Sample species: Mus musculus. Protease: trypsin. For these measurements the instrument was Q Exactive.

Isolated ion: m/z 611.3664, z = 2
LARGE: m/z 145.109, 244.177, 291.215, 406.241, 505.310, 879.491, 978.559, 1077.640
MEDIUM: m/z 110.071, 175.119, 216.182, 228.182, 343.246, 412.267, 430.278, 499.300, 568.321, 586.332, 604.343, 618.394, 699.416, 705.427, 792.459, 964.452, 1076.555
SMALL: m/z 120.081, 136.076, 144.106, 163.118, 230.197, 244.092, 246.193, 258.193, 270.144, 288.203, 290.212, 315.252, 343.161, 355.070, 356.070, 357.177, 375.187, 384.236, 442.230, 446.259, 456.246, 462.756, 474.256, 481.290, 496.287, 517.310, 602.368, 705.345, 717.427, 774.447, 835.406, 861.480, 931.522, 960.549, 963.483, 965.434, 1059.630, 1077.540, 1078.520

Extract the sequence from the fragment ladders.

Neutral mass 1220.718 Da (precursor m/z 611.3664, 2+).

From a start of water plus a proton (19.018), the y ions read from the C-terminal end:
y1 291.215: +272.197 = K(+144.10)
y2 406.241: +115.026 = D
y3 505.310: +99.069 = V
y4 618.394: +113.084 = L/I
y5 705.427: +87.033 = S
y6 792.459: +87.032 = S
y7 879.491: +87.032 = S
y8 978.559: +99.068 = V
Intact peptide (MH+) less the final y ion: 243.17 = V with the terminal +144.10

In the b series, reading runs from the N-terminus and begins at a proton (1.007):
b1 244.177: +243.170 = V with the terminal +144.10
b2 343.246: +99.069 = V
b3 430.278: +87.032 = S
b4 517.310: +87.032 = S
b5 604.343: +87.033 = S
b6 717.427: +113.084 = L/I
b8 931.522: +214.095 = maybe D + V; order not shown
MH+ - H2O - last b ion: 272.19 = K(+144.10)

Peptide: [iTRAQ4plex]-VVSSSIVDK[iTRAQ4plex] | calculated mass: 1220.722 Da. The masses do not tell L from I, so that choice is not read from the ladders.

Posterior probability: 99%
Marked peaks: tag ion 145.109, a1 216.182, b1 244.177, y1 291.215, a2 315.252, b2 343.246, internal SSSI 375.187, y2 406.241, b3-H2O 412.267, b3 430.278, b4-H2O 499.300, y3 505.310, b4 517.310, b5-H2O 586.332, p-H2O²⁺ 602.368, b5 604.343, y4 618.394, b6-H2O 699.416, y5 705.427, b6 717.427, y6-H2O 774.447, y6 792.459, y7-H2O 861.480, y7 879.491, b8 931.522, y8-H2O 960.549, y8 978.559